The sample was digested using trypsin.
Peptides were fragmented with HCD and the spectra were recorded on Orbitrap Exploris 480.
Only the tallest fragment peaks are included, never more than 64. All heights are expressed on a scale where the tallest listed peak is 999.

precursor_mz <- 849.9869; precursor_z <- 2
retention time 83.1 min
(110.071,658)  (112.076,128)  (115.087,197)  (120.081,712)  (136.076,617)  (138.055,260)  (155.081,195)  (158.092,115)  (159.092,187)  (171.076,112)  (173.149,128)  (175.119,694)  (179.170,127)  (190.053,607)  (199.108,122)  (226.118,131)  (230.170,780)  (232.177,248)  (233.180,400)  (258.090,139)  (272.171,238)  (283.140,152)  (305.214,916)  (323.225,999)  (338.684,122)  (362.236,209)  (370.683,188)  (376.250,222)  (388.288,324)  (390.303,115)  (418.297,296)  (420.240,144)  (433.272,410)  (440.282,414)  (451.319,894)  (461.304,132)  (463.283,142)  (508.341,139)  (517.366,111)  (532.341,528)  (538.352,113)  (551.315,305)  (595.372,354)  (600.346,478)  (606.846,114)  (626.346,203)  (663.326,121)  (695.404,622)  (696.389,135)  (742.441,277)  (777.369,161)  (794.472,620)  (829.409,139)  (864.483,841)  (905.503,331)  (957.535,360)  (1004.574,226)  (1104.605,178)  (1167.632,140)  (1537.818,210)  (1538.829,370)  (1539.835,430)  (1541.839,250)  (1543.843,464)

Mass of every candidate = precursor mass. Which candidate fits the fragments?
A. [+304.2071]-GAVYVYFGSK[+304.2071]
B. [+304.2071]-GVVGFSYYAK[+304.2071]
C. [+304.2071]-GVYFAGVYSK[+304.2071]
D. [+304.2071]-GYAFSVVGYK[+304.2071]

Answer A: [+304.2071]-GAVYVYFGSK[+304.2071]. Ion matches (b and y): 14 for A, 3 for B, 4 for C and 2 for D.

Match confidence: 0.99
Peak annotations: 451.319 y1, 538.352 y2, 595.372 y3, 742.441 y4, 905.503 y5, 1004.574 y6, 1167.632 y7, 362.236 b1, 433.272 b2, 532.341 b3, 695.404 b4, 794.472 b5, 957.535 b6, 1104.605 b7, 120.081 Imm-F, 136.076 Imm-Y, 305.214 cleaved tag